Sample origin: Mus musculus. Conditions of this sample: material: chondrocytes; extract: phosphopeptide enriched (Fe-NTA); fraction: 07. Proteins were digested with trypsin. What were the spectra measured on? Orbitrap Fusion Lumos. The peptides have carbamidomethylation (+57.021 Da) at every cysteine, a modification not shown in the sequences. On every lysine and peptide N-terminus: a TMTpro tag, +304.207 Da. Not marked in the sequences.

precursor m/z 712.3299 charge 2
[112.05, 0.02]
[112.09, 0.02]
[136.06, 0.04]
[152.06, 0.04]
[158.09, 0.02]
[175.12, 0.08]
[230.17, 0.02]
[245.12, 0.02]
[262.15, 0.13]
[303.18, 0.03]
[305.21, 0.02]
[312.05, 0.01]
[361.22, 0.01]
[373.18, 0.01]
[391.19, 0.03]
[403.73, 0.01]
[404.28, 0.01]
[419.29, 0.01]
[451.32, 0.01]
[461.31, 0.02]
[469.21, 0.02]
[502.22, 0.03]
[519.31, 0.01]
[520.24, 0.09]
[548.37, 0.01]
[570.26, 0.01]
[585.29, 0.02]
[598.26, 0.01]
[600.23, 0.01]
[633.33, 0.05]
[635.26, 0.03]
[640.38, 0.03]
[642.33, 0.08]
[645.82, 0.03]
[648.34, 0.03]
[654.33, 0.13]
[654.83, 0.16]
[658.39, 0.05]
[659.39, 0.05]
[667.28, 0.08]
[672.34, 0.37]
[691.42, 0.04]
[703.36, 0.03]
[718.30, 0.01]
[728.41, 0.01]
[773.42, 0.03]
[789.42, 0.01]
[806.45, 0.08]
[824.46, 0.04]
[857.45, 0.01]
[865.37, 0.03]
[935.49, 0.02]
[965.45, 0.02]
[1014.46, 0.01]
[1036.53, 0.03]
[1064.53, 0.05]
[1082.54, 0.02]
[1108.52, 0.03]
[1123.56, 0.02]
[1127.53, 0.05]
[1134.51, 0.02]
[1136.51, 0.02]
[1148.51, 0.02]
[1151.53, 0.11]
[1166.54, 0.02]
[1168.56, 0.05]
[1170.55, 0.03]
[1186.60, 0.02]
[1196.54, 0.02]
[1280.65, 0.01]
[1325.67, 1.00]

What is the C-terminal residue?
R, that is, arginine.

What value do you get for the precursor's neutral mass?
In daltons, 1422.645, from (m/z − 1.00728) × 2.

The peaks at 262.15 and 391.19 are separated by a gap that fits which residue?
Here the gap is 129.04, a match for glutamate (E) with its residue mass of 129.04.

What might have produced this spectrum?
RFT[Phospho]DEESR
Estimated confidence: 0.99
Other contenders: n/a

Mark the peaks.
112.09 (imm. R-NH3), 158.09 (y1-NH3), 175.12 (y1), 245.12 (y2-NH3), 262.15 (y2), 305.21 (whole tag), 373.18 (y3-H2O), 391.19 (y3), 403.73 (b4-H3PO4^2), 461.31 (b1), 502.22 (y4-H2O), 520.24 (y4), 635.26 (y5), 691.42 (b3-H3PO4), 718.30 (y6-H3PO4), 806.45 (b4-H3PO4), 865.37 (y7-H3PO4), 935.49 (b5-H3PO4), 1064.53 (b6-H3PO4)

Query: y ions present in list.
y1, y2, y3, y4 and y5.

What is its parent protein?
Bcl-2-associated transcription factor 1 (Bclaf1, Q8K019), residues 337 to 344.